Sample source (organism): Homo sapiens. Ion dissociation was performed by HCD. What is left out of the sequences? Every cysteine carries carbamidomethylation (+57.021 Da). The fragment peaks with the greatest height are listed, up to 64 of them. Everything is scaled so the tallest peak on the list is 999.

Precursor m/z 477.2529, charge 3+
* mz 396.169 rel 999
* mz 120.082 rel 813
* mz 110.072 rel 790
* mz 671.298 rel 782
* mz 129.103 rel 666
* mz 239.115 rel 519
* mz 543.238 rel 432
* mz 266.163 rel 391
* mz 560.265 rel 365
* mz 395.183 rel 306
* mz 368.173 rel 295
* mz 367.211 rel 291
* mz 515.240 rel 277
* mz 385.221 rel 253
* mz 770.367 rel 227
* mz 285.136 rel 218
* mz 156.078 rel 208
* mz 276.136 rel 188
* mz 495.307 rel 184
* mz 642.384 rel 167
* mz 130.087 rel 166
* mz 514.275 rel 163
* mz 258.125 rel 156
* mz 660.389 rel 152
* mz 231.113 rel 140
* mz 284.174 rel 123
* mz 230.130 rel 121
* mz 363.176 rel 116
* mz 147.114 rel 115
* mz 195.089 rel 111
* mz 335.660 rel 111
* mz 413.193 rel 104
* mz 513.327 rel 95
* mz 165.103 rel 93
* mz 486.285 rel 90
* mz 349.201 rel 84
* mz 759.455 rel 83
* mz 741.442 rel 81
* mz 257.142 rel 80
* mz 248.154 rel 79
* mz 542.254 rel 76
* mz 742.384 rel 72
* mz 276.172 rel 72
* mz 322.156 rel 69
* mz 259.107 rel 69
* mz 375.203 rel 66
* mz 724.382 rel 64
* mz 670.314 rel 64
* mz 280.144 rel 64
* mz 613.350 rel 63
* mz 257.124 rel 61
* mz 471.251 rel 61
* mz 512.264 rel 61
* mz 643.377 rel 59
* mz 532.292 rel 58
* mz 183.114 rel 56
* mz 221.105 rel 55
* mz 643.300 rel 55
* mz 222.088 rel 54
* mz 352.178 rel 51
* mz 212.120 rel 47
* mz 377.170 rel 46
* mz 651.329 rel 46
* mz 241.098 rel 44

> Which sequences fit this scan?
(pyro)-QFHFQVFKTHK (prob. 99%)

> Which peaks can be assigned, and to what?
imm(H) at 110.072, imm(F) at 120.082, y1-H2O at 129.103, y1-NH3 at 130.087, y1 at 147.114, internal TH-H2O at 221.105, a2 at 231.113, internal TH at 239.115, b2-H2O at 241.098, y4-H2O++ at 248.154, internal FH-CO at 257.142, b2 at 259.107, y2-H2O at 266.163, internal FQ at 276.136, internal FK at 276.172, y2 at 284.174, internal FH at 285.136, y3-H2O at 367.211, a3 at 368.173, internal FQV at 375.203, b6-NH3++ at 377.170, y3 at 385.221, b3 at 396.169, internal HFQ at 413.193, precursor-H2O+++ at 471.251, y4-H2O at 495.307, internal HFQV at 512.264, a4 at 515.240, b4 at 543.238, internal FHFQ at 560.265, a5 at 643.300, y5 at 660.389, b5 at 671.298, y6-H2O at 741.442, y6 at 759.455, b6 at 770.367

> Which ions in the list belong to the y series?
y1, y2, y3, y5 and y6.

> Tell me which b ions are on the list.
b2, b3, b4, b5 and b6.